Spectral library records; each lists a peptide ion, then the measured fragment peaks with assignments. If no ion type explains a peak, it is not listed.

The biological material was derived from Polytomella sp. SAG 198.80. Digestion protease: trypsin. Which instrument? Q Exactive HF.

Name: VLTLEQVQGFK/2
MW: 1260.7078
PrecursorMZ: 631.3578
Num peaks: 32
120.080 3 imm(F)
129.101 4 y1-18
130.085 2 y1-17
147.112 4 y1
185.164 14 a2
187.143 9 internal LT-28
197.128 2 internal LT-18
213.158 10 b2
215.138 6 internal LT
228.133 2 internal QV
230.113 2 internal EQ-28
243.132 2 internal LE
258.107 3 internal EQ
294.180 2 y2
296.195 4 b3-18
314.206 6 b3
339.163 3 internal EQV-18
344.182 3 internal TLE
351.200 12 y3
357.173 2 internal EQV
371.187 3 internal LEQ
462.233 13 y4-17
472.239 4 internal TLEQ
479.257 16 y4
578.326 20 y5
666.381 4 b6-18
689.356 15 y6-17
706.381 26 y6
817.421 15 y7-18
835.425 78 y7
948.511 49 y8
1049.555 100 y9
How sure: almost certain

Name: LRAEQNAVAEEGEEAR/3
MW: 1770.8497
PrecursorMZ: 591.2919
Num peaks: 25
102.055 1 imm(E)
175.119 3 y1
187.072 1 internal EG
201.088 2 internal AE
246.156 2 y2
356.690 5 b6^2
375.197 3 y3
383.697 2 b7-17^2
392.209 8 b7^2
470.273 3 b4
486.226 2 y4-18
504.243 2 y4
561.263 25 y5
598.332 13 b5
672.295 5 y6-18
684.382 2 a6
690.304 20 y6
712.376 31 b6
755.415 23 a7
783.411 59 b7
801.333 4 y7-18
819.351 31 y7
872.383 5 y8-18
890.384 100 y8
989.452 20 y9
How sure: almost certain

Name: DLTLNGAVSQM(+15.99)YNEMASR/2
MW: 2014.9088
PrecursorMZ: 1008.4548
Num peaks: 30
175.118 1 y1
201.122 2 a2
229.116 3 b2
243.107 1 internal NGA
262.150 1 y2
312.153 8 b3-18
330.164 5 b3
333.186 2 y3
356.187 1 internal LNGA
425.236 2 b4-18
464.226 4 y4
540.266 2 b5-17
593.264 1 y5
597.290 3 b6-17
614.307 1 b6
667.332 3 b7-18
707.308 9 y6
870.363 14 y7
1017.396 5 y8
1081.464 12 y9-64
1145.473 5 y9
1168.494 100 y10-64
1232.500 44 y10
1267.562 55 y11-64
1331.555 24 y11
1338.592 13 y12-64
1395.613 51 y13-64
1459.609 17 y13
1509.661 49 y14-64
1573.639 11 y14
How sure: almost certain